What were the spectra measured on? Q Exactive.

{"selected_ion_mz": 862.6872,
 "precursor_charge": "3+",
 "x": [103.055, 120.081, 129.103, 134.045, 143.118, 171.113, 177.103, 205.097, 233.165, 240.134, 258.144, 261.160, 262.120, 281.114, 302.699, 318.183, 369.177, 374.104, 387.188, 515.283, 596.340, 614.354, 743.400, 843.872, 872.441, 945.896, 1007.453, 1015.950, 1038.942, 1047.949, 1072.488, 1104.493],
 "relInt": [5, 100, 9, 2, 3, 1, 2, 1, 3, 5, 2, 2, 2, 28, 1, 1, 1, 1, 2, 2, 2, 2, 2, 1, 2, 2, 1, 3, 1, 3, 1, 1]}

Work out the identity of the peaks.
mz,ion
134.045,y_1
281.114,y_2
258.144,b_2
387.188,b_3
515.283,b_4
614.354,b_5
743.400,b_6
872.441,b_7
240.134,b_2-H2O
369.177,b_3-H2O
596.340,b_5-H2O
843.872,b_14-H3PO4++
945.896,b_16-H3PO4++
1047.949,b_18-H3PO4++
1104.493,b_19-H3PO4++
143.118,internal-GL-CO
171.113,internal-GL
177.103,internal-GF-CO
205.097,internal-GF
233.165,internal-LF-CO
261.160,internal-LF
262.120,internal-GFG
318.183,internal-FGL
120.081,imm. F

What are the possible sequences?
KEEKVEEKEES[Phospho]DEDM[Oxidation]GFGLFD
How sure: 0.99
Lower-ranked matches: none

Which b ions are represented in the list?
b2, b3, b4, b5, b6 and b7.